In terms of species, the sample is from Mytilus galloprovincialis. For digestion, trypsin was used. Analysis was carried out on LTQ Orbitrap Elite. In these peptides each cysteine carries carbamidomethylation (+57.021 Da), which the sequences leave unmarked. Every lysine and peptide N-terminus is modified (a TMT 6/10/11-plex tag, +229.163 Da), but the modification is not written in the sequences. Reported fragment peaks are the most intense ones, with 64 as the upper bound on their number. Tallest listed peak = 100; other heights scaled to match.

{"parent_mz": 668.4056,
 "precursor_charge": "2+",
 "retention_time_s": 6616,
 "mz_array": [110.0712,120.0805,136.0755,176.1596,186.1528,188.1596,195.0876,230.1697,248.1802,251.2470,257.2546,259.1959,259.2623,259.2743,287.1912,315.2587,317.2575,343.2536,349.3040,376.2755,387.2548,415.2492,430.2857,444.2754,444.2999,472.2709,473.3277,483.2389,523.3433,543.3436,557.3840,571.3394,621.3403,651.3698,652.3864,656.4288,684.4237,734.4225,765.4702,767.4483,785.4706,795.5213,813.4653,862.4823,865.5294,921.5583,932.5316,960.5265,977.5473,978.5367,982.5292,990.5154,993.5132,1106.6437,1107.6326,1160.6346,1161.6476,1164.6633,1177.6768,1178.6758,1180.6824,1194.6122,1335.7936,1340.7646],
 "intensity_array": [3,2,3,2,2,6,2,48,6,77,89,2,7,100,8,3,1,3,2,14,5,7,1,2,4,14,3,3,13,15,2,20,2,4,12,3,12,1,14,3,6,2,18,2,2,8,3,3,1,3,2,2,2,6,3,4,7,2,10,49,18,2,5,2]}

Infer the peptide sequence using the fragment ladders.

At charge 2+, a precursor m/z of 668.4056 gives a neutral mass of 1334.797 Da.

The y ions, taken from the C-terminus, build up from water plus a proton (19.018):
y1 376.2755: +357.2577 = K(+229.16)
y2 523.3433: +147.0678 = F
y3 652.3864: +129.0431 = E
y4 765.4702: +113.0838 = L/I
y(n) 921.5583: +156.0881 = tentatively R, or G + V, order unknown
The whole peptide (MH+) lies 414.25 above the last y ion, matching tentatively A + N, or G + Q, after taking off the terminal +229.16, order unknown

b series read N-terminus first; origin at a proton (1.007):
b1 287.1912: +286.1839 = G with the terminal +229.16
b2 415.2492: +128.0580 = Q
b3 472.2709: +57.0217 = G
b4 571.3394: +99.0685 = V
b5 684.4237: +113.0843 = L/I
b6 813.4653: +129.0416 = E
b7 960.5265: +147.0612 = F
(MH+ - H2O) less the final b ion: 357.27 = K(+229.16)

Sequence matched: GQGVIEFK (theoretical mass 1334.796 Da). Caveat: nothing in these steps tells L from I.

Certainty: near certain
Assignments:
imm F	120.0805
cleaved tag	230.1697
a1	259.1959
b1	287.1912
y1	376.2755
a2	387.2548
b2	415.2492
a3	444.2754
b3	472.2709
y2	523.3433
a4	543.3436
b4	571.3394
y3	652.3864
a5	656.4288
b5	684.4237
y4	765.4702
a6	785.4706
b6	813.4653
y6	921.5583
b7	960.5265
precursor	1335.7936